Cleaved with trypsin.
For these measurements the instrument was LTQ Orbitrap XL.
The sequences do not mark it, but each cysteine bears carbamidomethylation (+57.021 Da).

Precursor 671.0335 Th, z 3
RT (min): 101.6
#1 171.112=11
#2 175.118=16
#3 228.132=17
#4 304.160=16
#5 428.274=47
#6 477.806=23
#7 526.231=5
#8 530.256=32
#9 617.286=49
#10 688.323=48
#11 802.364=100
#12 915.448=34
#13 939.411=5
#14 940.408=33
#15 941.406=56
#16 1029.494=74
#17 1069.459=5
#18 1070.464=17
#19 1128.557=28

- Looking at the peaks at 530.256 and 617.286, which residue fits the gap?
  The step is 87.030; serine (S) has residue mass 87.032 and matches it.

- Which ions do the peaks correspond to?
  - 175.118: y1+
- 228.132: internal NL
- 304.160: y2+
- 530.256: y4+
- 617.286: y5+
- 688.323: y6+
- 802.364: y7+
- 915.448: y8+
- 1029.494: y9+
- 1128.557: y10+

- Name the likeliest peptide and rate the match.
  RAELKATIVNLNASPEER (confident)

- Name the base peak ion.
  m/z 802.364 is assigned as y7+, that is, the last 7 residues (NASPEER), charge 1+.

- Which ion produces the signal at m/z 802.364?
  The m/z 802.364 peak is y7+, meaning the last 7 residues (NASPEER), charge 1+.